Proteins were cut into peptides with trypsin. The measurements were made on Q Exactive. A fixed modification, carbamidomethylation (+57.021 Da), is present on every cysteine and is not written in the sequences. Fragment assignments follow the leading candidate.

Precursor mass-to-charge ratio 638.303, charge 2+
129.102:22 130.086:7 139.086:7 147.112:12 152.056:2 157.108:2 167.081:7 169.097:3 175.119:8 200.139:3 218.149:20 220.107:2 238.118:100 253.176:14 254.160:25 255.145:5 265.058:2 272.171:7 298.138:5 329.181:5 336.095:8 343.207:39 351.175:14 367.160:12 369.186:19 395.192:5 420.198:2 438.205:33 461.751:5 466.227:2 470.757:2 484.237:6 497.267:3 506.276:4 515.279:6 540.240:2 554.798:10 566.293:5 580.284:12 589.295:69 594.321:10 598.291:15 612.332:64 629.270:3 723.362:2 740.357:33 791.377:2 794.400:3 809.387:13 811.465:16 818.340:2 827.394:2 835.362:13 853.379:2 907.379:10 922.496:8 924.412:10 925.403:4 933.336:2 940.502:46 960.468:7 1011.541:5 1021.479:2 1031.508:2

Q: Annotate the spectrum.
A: y1 +K 147.112, y2 +A 218.149, y5 +PAE 515.279, y6 +P 612.332, y8 +AK 811.465, y9 +E 940.502, y9^2 470.757, y10 +A 1011.541, y10^2 506.276, y11^2 +P 554.798, b2 +S[+79.9663]P 265.058, b3 +A 336.095, y1-18 129.102, y1-17 130.086, y2-18 200.139, y3-18 329.181, y5-18 497.267, y6-18 594.321, y9-18 922.496, y9-18^2 461.751, b2-98 167.081, b3-98 238.118, b4-98 367.160, b6-98 566.293, b10-98 960.468, b11-98 1031.508, PA internal 169.097, PAE internal 298.138, PPAE internal 395.192, PPAEA internal 466.227

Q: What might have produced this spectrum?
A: S[+79.9663]PAEAKPPAEAK (99%)

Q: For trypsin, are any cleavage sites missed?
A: None were missed.

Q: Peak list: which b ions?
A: b2 and b3.